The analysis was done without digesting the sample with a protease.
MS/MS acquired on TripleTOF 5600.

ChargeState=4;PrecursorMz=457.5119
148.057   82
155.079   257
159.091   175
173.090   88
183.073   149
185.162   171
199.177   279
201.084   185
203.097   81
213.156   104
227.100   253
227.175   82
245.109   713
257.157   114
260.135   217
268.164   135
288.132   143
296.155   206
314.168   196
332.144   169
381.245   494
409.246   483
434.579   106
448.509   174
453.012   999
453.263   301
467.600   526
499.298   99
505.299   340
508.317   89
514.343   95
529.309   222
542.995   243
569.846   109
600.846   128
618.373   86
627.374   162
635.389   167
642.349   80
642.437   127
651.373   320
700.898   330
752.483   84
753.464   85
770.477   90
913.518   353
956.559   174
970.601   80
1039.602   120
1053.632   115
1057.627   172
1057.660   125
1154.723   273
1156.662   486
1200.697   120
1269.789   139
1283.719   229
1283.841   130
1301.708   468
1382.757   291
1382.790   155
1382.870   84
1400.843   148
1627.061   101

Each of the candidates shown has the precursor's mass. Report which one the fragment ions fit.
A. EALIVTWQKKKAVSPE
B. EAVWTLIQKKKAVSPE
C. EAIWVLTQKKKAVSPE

Answer: A (EALIVTWQKKKAVSPE). The b and y ions that match come to 17 for A, 6 for B and 8 for C.

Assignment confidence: very high
Identified fragments: 148.057 = y1+, 159.091 = immonium W, 173.090 = a2+, 183.073 = b2-H2O+, 185.162 = internal-IV-CO, 199.177 = internal-LI-CO, 201.084 = b2+, 213.156 = internal-IV, 227.100 = y2-H2O+, 227.175 = internal-LI, 245.109 = y2+, 257.157 = internal-QK, 260.135 = internal-TW-CO, 288.132 = internal-TW, 296.155 = b3-H2O+, 314.168 = b3+, 332.144 = y3+, 409.246 = b4-H2O+, 434.579 = y11+++, 453.012 = p-H2O++++, 453.263 = p-NH3++++, 467.600 = y12+++, 499.298 = b13+++, 505.299 = y13+++, 508.317 = b5-H2O+, 542.995 = y14+++, 600.846 = y10++, 627.374 = b6+, 642.349 = y11-H2O++, 651.373 = y11++, 700.898 = y12++, 1200.697 = y10+, 1283.719 = y11-H2O+, 1301.708 = y11+, 1382.790 = y12-H2O+, 1400.843 = y12+